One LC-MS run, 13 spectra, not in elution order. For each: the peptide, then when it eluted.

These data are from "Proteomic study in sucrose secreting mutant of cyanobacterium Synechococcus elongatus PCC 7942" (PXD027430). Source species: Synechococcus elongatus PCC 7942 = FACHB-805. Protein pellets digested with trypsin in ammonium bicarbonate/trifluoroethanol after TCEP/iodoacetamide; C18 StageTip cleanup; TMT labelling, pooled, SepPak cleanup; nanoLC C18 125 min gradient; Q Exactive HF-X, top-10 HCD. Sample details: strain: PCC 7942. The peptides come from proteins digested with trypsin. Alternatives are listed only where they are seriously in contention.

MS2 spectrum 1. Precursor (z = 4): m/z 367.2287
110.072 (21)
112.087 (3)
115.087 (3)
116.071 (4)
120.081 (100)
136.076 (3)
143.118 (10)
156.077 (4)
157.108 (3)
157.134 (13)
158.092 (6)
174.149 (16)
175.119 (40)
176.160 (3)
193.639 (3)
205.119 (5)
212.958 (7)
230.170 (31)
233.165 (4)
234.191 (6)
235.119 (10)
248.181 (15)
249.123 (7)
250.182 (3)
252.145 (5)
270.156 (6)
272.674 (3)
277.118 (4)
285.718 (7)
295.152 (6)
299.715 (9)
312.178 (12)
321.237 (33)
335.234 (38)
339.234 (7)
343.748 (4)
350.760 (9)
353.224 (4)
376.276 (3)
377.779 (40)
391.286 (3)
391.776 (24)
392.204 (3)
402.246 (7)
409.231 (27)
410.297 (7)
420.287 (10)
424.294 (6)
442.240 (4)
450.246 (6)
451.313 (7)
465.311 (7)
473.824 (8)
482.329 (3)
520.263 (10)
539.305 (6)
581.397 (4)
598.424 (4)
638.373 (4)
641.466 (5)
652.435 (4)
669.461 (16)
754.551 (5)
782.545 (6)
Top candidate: [TMT6plex]-RLVAIFQPHR
Estimated confidence: near certain
Marked peaks: {"immonium F": 120.081, "y_1": 175.119, "b_4²⁺": 335.234, "tag ion": 230.170, "y_3": 409.231, "b_5²⁺": 391.776, "immonium H": 110.072, "b_4": 669.461, "y_2": 312.178, "y_4-NH3": 520.263, "int. PH": 235.119, "b_3²⁺": 299.715, "b_6²⁺": 465.311, "y_1-NH3": 158.092, "b_5": 782.545, "y_2-NH3": 295.152, "a_4": 641.466, "a_5": 754.551, "y_3²⁺": 205.119, "b_3-NH3": 581.397, "b_3": 598.424, "b_4-NH3": 652.435, "immonium R-NH3": 112.087, "b_1²⁺": 193.639, "b_2²⁺": 250.182, "y_3-NH3": 392.204, "b_2-NH3": 482.329, "y_1-H2O": 157.108}
RT (min): 33.9

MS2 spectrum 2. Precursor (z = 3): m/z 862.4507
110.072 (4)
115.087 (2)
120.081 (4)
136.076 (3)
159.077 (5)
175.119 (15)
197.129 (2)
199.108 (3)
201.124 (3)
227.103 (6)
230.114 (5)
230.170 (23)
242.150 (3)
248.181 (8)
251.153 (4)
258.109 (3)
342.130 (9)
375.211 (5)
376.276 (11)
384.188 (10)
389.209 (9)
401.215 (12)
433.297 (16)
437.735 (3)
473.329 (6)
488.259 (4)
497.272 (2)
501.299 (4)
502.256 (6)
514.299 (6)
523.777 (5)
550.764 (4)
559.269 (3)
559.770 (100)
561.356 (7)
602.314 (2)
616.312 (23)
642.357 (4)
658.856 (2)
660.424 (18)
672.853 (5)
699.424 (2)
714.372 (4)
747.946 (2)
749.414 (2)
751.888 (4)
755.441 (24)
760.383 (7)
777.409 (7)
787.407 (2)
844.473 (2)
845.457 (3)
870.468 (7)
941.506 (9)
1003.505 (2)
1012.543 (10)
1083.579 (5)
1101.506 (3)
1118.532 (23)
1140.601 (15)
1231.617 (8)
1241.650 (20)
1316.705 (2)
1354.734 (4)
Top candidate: [TMT6plex]-RDFEPEDLITGAAADLQLPER
Estimated confidence: near certain
Marked peaks: {"b_7²⁺": 559.770, "y_6": 755.441, "b_7": 1118.532, "tag ion": 230.170, "b_8²⁺": 616.312, "y_12": 1241.650, "y_1": 175.119, "y_11": 1140.601, "y_3": 401.215, "y_3-NH3": 384.188, "y_9": 1012.543, "int. PED": 342.130, "b_4²⁺": 389.209, "y_8": 941.506, "b_8": 1231.617, "b_4-NH3": 760.383, "y_7": 870.468, "b_4": 777.409, "int. EP": 227.103, "b_6²⁺": 502.256, "y_4": 514.299, "b_9²⁺": 672.853, "int. TG": 159.077, "y_10": 1083.579, "int. TGA": 230.114, "b_11²⁺": 751.888, "immonium F": 120.081, "b_2²⁺": 251.153, "y_5": 642.357, "y_13": 1354.734, "b_10-H2O²⁺": 714.372, "b_7-H2O²⁺": 550.764, "b_2": 501.299, "int. EP-CO": 199.108, "b_2-H2O²⁺": 242.150, "b_5²⁺": 437.735, "b_7-NH3": 1101.506, "int. AAD": 258.109, "b_6": 1003.505, "a_4": 749.414, "b_12²⁺": 787.407, "y_4-NH3": 497.272}
RT (min): 82.8

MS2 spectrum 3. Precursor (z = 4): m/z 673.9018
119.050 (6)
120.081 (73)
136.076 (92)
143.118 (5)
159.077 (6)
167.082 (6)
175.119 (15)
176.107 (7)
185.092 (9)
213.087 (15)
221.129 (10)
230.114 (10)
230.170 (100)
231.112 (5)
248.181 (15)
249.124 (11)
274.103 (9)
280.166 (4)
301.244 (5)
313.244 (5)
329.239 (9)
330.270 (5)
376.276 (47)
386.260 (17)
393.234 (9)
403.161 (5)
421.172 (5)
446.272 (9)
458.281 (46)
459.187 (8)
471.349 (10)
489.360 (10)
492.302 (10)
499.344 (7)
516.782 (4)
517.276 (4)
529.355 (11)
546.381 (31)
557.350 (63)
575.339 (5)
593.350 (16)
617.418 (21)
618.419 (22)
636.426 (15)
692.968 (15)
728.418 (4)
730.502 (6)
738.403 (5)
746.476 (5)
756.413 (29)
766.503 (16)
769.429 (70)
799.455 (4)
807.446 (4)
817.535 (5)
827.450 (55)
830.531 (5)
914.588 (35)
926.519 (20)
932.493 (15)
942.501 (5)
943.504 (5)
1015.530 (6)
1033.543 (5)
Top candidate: [TMT6plex]-VEVPDYTQFLK[TMT6plex]PSLAGIK[TMT6plex]
Estimated confidence: near certain
Marked peaks: {"tag ion": 230.170, "immonium Y": 136.076, "immonium F": 120.081, "b_5": 769.429, "b_3": 557.350, "y_1": 376.276, "b_2": 458.281, "y_7": 914.588, "y_3": 546.381, "int. FLK[TMT6plex]": 618.419, "y_4": 617.418, "y_10²⁺": 766.503, "int. PD": 213.087, "b_6": 932.493, "y_8²⁺": 636.426, "y_9²⁺": 692.968, "a_3": 529.355, "y_2": 489.360, "y_2-H2O": 471.349, "int. TQ": 230.114, "int. PS": 185.092, "b_1": 329.239, "int. PS-H2O": 167.082, "b_7-H2O": 1015.530, "y_5": 730.502, "a_1": 301.244, "y_11²⁺": 830.531, "y_6": 817.535, "b_7": 1033.543, "int. QFLK[TMT6plex]": 746.476}
RT (min): 84.5

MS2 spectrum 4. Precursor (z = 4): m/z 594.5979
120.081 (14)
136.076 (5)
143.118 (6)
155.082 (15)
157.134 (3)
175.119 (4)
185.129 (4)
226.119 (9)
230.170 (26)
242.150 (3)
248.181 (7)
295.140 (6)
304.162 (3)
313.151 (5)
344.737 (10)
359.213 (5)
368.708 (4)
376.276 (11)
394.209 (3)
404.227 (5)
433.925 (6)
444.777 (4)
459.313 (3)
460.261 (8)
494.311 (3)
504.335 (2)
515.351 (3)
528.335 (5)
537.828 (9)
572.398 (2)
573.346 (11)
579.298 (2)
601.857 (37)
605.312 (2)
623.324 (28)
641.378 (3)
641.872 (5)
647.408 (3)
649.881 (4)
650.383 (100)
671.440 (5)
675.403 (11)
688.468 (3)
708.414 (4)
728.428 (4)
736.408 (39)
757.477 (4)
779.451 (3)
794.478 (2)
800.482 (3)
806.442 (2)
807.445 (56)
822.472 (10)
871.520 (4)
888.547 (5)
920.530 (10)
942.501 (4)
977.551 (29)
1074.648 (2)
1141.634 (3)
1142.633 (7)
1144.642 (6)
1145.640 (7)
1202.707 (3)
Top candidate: [TMT6plex]-ETYLALGVPGASVAEGVRK[TMT6plex]
Estimated confidence: near certain
Marked peaks: {"y_11²⁺": 650.383, "b_5": 807.445, "b_4": 736.408, "y_10²⁺": 601.857, "b_7": 977.551, "b_3": 623.324, "tag ion": 230.170, "int. PG": 155.082, "y_1": 376.276, "y_9²⁺": 573.346, "y_4²⁺": 344.737, "b_6": 920.530, "y_8²⁺": 537.828, "int. PGA": 226.119, "b_2": 460.261, "y_11³⁺": 433.925, "y_4-NH3": 671.440, "b_1": 359.213, "immonium Y": 136.076, "int. PGAS": 313.151, "y_11-NH3²⁺": 641.872, "y_6": 888.547, "a_4": 708.414, "y_6-NH3": 871.520, "y_6²⁺": 444.777, "y_13²⁺": 728.428, "int. LA": 185.129, "y_7²⁺": 494.311, "y_4": 688.468, "y_11-H2O²⁺": 641.378, "y_5-NH3": 800.482, "int. LA-CO": 157.134, "y_2-NH3": 515.351, "int. ALG": 242.150, "a_5": 779.451, "y_10": 1202.707, "y_8": 1074.648, "b_3-H2O": 605.312}
RT (min): 62.3

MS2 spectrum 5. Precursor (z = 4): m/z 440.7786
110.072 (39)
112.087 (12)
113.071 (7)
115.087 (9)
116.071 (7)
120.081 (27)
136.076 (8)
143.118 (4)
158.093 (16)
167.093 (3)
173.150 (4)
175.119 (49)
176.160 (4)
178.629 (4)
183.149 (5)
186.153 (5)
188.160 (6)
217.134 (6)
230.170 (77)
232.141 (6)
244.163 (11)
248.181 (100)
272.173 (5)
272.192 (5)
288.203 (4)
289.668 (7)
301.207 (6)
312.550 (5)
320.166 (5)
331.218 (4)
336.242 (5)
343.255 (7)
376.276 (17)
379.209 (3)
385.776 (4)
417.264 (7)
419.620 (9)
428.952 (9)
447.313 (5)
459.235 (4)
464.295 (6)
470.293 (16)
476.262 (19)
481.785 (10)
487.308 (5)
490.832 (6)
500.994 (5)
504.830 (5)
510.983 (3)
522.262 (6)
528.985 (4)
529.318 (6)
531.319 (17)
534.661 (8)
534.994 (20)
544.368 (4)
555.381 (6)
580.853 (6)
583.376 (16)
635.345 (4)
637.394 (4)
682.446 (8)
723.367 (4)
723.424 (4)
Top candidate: [TMT6plex]-TRLVVEK[TMT6plex]PFGR
Estimated confidence: near certain
Marked peaks: {"tag ion": 230.170, "y_1": 175.119, "immonium F": 120.081, "y_4": 476.262, "y_7²⁺": 531.319, "b_3-NH3": 583.376, "y_1-NH3": 158.093, "b_2-NH3": 470.293, "immonium R-NH3": 112.087, "b_2²⁺": 244.163, "y_6²⁺": 481.785, "b_7³⁺": 428.952, "b_4-NH3": 682.446, "y_5²⁺": 417.264, "b_6²⁺": 464.295, "y_2": 232.141, "y_8²⁺": 580.853, "y_4-NH3": 459.235, "b_1": 331.218, "y_9²⁺": 637.394, "y_3": 379.209}
RT (min): 35.4

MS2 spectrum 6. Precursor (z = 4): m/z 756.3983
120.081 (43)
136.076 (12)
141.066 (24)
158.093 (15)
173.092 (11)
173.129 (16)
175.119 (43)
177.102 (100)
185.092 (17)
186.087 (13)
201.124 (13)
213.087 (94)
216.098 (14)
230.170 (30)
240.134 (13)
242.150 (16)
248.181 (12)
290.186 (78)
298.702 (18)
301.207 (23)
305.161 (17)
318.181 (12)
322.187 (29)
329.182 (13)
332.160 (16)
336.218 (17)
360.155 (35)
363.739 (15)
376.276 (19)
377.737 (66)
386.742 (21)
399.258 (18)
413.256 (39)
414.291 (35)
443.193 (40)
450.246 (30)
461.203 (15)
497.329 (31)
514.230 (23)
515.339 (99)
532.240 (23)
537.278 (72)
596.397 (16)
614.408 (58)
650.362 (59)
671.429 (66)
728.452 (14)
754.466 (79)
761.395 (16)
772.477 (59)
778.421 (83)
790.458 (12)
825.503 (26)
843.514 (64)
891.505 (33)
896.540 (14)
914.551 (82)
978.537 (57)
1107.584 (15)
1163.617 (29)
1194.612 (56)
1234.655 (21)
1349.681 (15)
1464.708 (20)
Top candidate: [TMT6plex]-ALTVGTAAPDFTALDDAGQSIQLSQFR
Estimated confidence: near certain
Marked peaks: {"b_3": 515.339, "int. PD": 213.087, "y_6": 778.421, "b_8": 914.551, "b_6-H2O": 754.466, "y_4": 537.278, "b_5": 671.429, "b_7": 843.514, "y_5": 650.362, "b_6": 772.477, "b_4": 614.408, "y_8": 978.537, "y_1": 175.119, "immonium F": 120.081, "int. PDF": 360.155, "b_2": 414.291, "y_7": 891.505, "b_3-H2O": 497.329, "y_3": 450.246, "tag ion": 230.170, "y_2": 322.187, "y_10": 1163.617, "b_7-H2O": 825.503, "int. PDFTA": 532.240, "b_1": 301.207, "y_11": 1234.655, "y_13": 1464.708, "int. PD-CO": 185.092, "y_2-NH3": 305.161, "int. IQ": 242.150, "int. TV-CO": 173.129, "b_4-H2O": 596.397, "y_6-NH3": 761.395, "y_12": 1349.681, "y_1-NH3": 158.093, "int. PDFT": 461.203, "int. QS": 216.098, "b_8-H2O": 896.540, "int. QSI": 329.182, "int. TV": 201.124, "int. GQ": 186.087, "int. AAP": 240.134, "int. TA": 173.092}
RT (min): 90.8

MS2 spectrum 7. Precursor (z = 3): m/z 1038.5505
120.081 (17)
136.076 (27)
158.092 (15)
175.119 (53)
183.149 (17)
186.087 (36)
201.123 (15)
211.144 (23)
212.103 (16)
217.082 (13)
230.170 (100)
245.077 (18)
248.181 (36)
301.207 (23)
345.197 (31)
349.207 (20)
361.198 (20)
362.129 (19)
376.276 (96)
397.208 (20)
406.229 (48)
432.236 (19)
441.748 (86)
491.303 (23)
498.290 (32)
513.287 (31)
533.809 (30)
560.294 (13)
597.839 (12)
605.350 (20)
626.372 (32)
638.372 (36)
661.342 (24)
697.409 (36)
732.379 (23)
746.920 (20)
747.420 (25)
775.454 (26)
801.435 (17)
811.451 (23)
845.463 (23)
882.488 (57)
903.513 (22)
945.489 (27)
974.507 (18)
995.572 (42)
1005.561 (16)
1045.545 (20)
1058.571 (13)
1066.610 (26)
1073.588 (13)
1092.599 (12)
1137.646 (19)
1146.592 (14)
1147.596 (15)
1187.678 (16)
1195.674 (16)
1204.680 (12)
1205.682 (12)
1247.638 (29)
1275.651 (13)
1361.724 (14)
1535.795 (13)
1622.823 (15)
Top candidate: [TMT6plex]-APDLANAIAAGLNASSSLTTAELATQAWR
Estimated confidence: near certain
Marked peaks: {"tag ion": 230.170, "b_7": 882.488, "y_1": 175.119, "b_8": 995.572, "b_5": 697.409, "b_4": 626.372, "b_3": 513.287, "y_11": 1247.638, "b_9": 1066.610, "y_5": 661.342, "y_6": 732.379, "b_1": 301.207, "y_7": 845.463, "b_6": 811.451, "y_2": 361.198, "int. PDLA": 397.208, "y_9": 1045.545, "y_3": 432.236, "b_10": 1137.646, "y_8": 974.507, "y_1-NH3": 158.092, "y_10 isotope": 1147.596, "y_10": 1146.592, "y_4": 560.294}
RT (min): 109.9

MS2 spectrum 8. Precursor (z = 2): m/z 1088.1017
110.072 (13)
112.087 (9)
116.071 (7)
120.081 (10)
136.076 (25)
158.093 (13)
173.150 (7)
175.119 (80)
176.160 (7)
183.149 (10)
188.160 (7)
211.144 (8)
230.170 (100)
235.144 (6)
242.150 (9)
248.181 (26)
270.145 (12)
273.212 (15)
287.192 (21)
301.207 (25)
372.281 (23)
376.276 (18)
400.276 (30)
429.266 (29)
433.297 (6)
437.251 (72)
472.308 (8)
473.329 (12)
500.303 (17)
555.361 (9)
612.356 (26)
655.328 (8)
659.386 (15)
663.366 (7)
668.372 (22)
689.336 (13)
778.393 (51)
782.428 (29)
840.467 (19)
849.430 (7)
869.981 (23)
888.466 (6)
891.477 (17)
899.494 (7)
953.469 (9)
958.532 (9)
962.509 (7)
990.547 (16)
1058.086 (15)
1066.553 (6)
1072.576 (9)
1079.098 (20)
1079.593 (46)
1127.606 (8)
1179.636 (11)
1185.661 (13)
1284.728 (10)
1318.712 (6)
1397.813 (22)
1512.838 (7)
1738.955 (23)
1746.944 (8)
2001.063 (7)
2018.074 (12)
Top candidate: [TMT6plex]-AQAYDIVLNGLEIGGGSLR
Estimated confidence: near certain
Marked peaks: {"tag ion": 230.170, "y_1": 175.119, "b_5": 778.393, "precursor-NH3²⁺": 1079.593, "b_2": 429.266, "b_1": 301.207, "immonium Y": 136.076, "y_14": 1397.813, "precursor-H2O²⁺": 1079.098, "b_3": 500.303, "b_6": 891.477, "b_7": 990.547, "y_7": 659.386, "a_1": 273.212, "y_1-NH3": 158.093, "y_12": 1185.661, "y_13": 1284.728, "y_11": 1072.576, "y_10": 958.532, "immonium R-NH3": 112.087, "a_3": 472.308, "y_17": 1746.944, "y_15": 1512.838, "b_4": 663.366}
RT (min): 88.1

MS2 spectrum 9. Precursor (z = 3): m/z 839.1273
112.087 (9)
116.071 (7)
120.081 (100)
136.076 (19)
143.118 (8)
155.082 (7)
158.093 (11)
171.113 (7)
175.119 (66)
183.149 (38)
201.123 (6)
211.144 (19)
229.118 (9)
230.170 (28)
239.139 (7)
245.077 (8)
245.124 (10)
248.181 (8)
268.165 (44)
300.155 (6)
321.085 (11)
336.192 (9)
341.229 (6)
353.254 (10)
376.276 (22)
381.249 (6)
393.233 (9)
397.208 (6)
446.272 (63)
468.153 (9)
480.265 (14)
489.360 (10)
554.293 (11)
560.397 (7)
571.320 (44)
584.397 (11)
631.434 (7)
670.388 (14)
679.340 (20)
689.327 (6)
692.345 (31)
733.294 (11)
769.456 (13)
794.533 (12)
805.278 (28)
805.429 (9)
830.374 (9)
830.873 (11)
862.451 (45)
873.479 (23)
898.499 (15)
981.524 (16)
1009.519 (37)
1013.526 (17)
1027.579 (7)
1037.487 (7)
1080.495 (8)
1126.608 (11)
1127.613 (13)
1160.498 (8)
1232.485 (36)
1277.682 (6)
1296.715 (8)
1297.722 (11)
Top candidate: [TMT6plex]-YSPDIGFPIGILDEVVPGLER
Estimated confidence: near certain
Marked peaks: {"immonium F": 120.081, "y_1": 175.119, "b_6": 862.451, "y_5": 571.320, "int. PIG": 268.165, "int. PI-CO": 183.149, "b_7": 1009.519, "b_4": 692.345, "tag ion": 230.170, "immonium Y": 136.076, "int. PI": 211.144, "y_9": 1013.526, "a_7": 981.524, "y_8": 898.499, "y_6": 670.388, "b_2": 480.265, "y_7": 769.456, "y_10 isotope": 1127.613, "y_5-NH3": 554.293, "y_10": 1126.608, "y_12 isotope": 1297.722, "y_1-NH3": 158.093, "immonium R-NH3": 112.087, "b_1": 393.233, "int. DI": 229.118, "b_5": 805.429, "y_12": 1296.715, "int. DE": 245.077, "int. IG-CO": 143.118, "int. IG": 171.113, "int. PG": 155.082, "int. PGLE": 397.208, "int. PIGI": 381.249, "int. GLE": 300.155, "int. DI-CO": 201.123}
RT (min): 115.5

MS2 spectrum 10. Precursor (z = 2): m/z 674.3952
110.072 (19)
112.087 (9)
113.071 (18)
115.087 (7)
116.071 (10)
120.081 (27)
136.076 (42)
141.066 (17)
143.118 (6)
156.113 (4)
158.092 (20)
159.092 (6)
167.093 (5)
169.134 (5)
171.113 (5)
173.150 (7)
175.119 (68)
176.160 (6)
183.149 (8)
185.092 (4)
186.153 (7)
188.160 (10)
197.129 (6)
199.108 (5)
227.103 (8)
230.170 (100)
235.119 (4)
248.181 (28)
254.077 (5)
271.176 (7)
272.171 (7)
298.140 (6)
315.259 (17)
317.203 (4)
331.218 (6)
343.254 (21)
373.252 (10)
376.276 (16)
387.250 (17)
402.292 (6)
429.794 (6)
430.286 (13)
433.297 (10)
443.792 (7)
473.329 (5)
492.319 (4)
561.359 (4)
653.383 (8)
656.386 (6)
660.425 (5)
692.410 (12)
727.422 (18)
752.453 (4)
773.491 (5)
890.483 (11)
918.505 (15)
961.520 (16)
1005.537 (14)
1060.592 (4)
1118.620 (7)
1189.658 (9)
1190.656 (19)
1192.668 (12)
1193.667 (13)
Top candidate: [TMT6plex]-LSPEAYAVLR
Estimated confidence: near certain
Marked peaks: {"tag ion": 230.170, "y_1": 175.119, "immonium Y": 136.076, "b_1": 343.254, "y_1-NH3": 158.092, "b_5": 727.422, "a_1": 315.259, "b_7": 961.520, "y_8": 918.505, "y_9": 1005.537, "b_2": 430.286, "y_6": 692.410, "b_6": 890.483, "immonium R-NH3": 112.087, "y_2-NH3": 271.176, "int. PEA": 298.140, "b_4": 656.386, "a_2": 402.292, "b_8": 1060.592}
RT (min): 58.5

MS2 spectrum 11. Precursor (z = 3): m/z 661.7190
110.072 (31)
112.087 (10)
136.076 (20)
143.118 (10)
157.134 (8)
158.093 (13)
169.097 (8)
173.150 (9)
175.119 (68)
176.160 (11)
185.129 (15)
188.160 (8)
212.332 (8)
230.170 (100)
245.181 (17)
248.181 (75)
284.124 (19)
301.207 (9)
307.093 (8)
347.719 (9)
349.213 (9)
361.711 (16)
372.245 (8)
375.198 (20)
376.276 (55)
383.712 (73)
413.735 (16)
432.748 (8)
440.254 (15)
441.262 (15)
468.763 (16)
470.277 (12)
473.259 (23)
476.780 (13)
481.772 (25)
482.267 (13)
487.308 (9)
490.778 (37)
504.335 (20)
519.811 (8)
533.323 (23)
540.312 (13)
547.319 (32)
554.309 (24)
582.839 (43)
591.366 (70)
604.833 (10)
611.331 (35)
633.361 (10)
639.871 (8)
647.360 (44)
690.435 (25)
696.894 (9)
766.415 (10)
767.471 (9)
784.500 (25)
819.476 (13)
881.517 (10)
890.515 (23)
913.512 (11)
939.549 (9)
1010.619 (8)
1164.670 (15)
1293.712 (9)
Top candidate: [TMT6plex]-QRHDLTIAEVSQK[TMT6plex]
Estimated confidence: near certain
Marked peaks: {"tag ion": 230.170, "b_4²⁺": 383.712, "y_3": 591.366, "y_1": 376.276, "b_9²⁺": 647.360, "b_8²⁺": 582.839, "b_6²⁺": 490.778, "b_7²⁺": 547.319, "immonium H": 110.072, "b_6-H2O²⁺": 481.772, "y_4": 690.435, "y_6": 890.515, "b_4-NH3²⁺": 375.198, "y_2": 504.335, "int. IA": 185.129, "b_5²⁺": 440.254, "b_8": 1164.670, "y_5": 819.476, "b_6-NH3²⁺": 482.267, "b_4": 766.415, "immonium R-NH3": 112.087, "b_10²⁺": 696.894, "b_9": 1293.712, "y_2-NH3": 487.308, "int. IA-CO": 157.134}
RT (min): 28.8

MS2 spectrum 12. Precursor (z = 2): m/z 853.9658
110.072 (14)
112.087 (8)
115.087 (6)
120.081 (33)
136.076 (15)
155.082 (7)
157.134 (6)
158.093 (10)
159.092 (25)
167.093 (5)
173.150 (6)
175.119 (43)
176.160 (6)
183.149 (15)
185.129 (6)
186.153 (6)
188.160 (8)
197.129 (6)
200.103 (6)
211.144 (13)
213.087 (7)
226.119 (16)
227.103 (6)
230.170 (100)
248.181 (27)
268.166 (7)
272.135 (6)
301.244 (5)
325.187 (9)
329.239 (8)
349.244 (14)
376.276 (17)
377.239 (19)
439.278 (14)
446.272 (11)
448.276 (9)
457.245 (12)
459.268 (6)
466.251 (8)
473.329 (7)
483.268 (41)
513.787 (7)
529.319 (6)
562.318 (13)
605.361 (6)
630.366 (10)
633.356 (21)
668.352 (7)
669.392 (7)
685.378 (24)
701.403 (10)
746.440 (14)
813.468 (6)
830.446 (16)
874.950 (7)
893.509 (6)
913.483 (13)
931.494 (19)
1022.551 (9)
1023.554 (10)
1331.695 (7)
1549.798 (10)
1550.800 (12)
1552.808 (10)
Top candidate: [TMT6plex]-FANAIFEPLWNR
Estimated confidence: near certain
Marked peaks: {"tag ion": 230.170, "y_1": 175.119, "immonium F": 120.081, "immonium W": 159.092, "y_5": 685.378, "b_4": 633.356, "b_1": 377.239, "b_5": 746.440, "a_1": 349.244, "b_3": 562.318, "y_1-NH3": 158.093, "b_7 isotope": 1023.554, "b_2": 448.276, "b_7": 1022.551, "immonium R-NH3": 112.087, "y_5-NH3": 668.352, "a_4": 605.361, "b_6": 893.509, "y_2-NH3": 272.135}
RT (min): 87.4

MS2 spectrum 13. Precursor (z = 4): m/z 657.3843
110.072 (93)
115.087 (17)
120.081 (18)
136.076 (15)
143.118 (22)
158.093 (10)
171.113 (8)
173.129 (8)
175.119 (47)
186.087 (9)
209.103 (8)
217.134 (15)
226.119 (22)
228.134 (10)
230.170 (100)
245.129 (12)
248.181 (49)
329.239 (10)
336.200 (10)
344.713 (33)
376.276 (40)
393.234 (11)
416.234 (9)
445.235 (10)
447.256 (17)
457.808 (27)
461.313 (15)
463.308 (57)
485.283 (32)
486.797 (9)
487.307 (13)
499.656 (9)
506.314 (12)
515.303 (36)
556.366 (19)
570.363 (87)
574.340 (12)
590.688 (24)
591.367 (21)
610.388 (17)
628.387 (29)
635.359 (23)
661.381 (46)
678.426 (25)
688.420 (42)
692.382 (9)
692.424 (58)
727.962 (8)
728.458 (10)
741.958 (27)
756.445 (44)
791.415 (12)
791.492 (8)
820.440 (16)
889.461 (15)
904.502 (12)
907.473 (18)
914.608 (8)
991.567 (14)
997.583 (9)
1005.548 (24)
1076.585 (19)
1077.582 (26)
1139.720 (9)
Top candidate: [TMT6plex]-VVK[TMT6plex]EPQPFVVQGGDPQSK[TMT6plex]
Estimated confidence: near certain
Marked peaks: {"tag ion": 230.170, "b_6²⁺": 570.363, "b_8²⁺": 692.424, "y_2": 463.308, "y_4": 688.420, "y_1": 376.276, "y_4²⁺": 344.713, "b_4²⁺": 457.808, "b_9²⁺": 741.958, "y_3": 591.367, "immonium F": 120.081, "y_3-NH3": 574.340, "y_4-NH3²⁺": 336.200, "b_1": 329.239, "b_6": 1139.720, "b_4": 914.608, "b_10²⁺": 791.492}
Probably mixed in: [TMT6plex]-EGVIQHATINNLAFGR (3+, m/z 657.03): y_1 175.119, b_2 416.234, b_3 515.303, b_4 628.387, b_5 756.445, y_7 791.415, y_8 904.502, y_9 1005.548, y_10 1076.585
RT (min): 50.3